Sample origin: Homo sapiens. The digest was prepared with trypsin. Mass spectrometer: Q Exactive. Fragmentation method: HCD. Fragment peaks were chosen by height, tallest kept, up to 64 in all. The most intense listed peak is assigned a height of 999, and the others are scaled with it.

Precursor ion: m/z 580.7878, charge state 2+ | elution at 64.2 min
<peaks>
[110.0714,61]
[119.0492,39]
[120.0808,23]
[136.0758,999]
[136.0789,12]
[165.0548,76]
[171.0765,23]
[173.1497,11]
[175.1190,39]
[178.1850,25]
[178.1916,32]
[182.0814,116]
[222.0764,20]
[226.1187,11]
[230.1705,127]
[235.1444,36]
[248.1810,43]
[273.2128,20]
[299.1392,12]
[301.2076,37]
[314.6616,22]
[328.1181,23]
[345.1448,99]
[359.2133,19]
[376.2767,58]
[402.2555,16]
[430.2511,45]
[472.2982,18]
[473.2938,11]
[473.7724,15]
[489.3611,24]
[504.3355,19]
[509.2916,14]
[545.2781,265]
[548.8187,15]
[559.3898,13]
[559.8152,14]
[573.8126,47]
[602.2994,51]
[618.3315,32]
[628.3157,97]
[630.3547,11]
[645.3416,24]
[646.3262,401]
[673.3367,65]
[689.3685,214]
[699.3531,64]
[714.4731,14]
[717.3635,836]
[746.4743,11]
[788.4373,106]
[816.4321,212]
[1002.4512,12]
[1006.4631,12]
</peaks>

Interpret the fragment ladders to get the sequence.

Precursor record: m/z 580.7878 | charge 2+ | neutral mass 1159.561 Da.

Here is the b series, read from the N-terminus and starting from a proton (1.007):
b1 301.2076: +300.2003 = A with the terminal +229.16
b2 430.2511: +129.0435 = E
b3 545.2781: +115.0270 = D
b4 646.3262: +101.0481 = T
b5 717.3635: +71.0373 = A
b6 816.4321: +99.0686 = V
Interval from the last b ion to the full peptide (MH+ less H2O): 326.13 = a mass that would fit Y + Y

Reading, N- to C-terminus: (tmt)-AEDTAV[326.13] (unresolved stretches are given as masses).

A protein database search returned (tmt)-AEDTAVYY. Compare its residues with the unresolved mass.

326.13 = YY (calculated 326.127)
Whole peptide: calculated 1159.560 Da, measured 1159.561.

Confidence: 0.99
Ions assigned: 136.0758 imm(Y), 717.3635 b5, 646.3262 b4, 545.2781 b3, 689.3685 a5, 816.4321 b6, 230.1705 cleaved tag, 182.0814 y1, 788.4373 a6, 345.1448 y2, 628.3157 b4-H2O, 699.3531 b5-H2O, 430.2511 b2, 301.2076 b1, 618.3315 a4, 273.2128 a1, 402.2555 a2